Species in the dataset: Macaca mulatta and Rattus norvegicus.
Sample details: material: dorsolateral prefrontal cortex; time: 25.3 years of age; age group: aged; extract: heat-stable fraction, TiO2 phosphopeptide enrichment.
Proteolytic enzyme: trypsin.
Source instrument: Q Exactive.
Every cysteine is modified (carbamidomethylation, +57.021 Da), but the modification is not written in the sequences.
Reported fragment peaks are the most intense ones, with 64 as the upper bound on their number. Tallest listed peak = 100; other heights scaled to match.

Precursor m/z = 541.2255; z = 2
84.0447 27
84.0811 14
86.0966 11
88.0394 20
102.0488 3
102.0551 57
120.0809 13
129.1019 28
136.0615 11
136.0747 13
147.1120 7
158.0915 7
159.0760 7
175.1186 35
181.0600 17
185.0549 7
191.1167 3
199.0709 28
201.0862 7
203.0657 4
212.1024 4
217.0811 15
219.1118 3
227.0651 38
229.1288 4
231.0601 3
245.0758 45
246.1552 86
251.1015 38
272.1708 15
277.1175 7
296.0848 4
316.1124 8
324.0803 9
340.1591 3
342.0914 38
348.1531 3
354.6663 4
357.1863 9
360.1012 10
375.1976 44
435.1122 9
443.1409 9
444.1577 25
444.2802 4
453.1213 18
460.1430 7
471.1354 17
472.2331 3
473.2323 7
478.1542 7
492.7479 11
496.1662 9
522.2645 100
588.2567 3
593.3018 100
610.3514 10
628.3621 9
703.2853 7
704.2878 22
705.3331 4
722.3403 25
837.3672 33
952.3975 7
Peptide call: EDDEAFEAR - almost certain, 99%
Chemical formula: C44H64N12O20
Calculated mass: 1080.4360 Da
Cleavages seen: 8 of 8
Neutral mass: 1080.436 Da
Order not shown by the fragments: none
Fragment matches:
y1: 175.12
y2: 246.16
y3: 375.20
y4: 522.26
y5: 593.30
y6: 722.34
y7: 837.37
y8: 952.40
b2: 245.08
b3: 360.10
y1-17: 158.09
y2-17: 229.13
y3-18: 357.19
b2-18: 227.07
b3-18: 342.09
b4-18: 471.14
a1: 102.06
a2: 217.08
internal AF-28: 191.12
internal EA: 201.09
internal DD-28: 203.07
internal AF: 219.11
internal DD: 231.06
internal FE: 277.12
internal DEA: 316.11
internal EAF: 348.15
immonium E-18: 84.04
immonium D: 88.04
immonium F: 120.08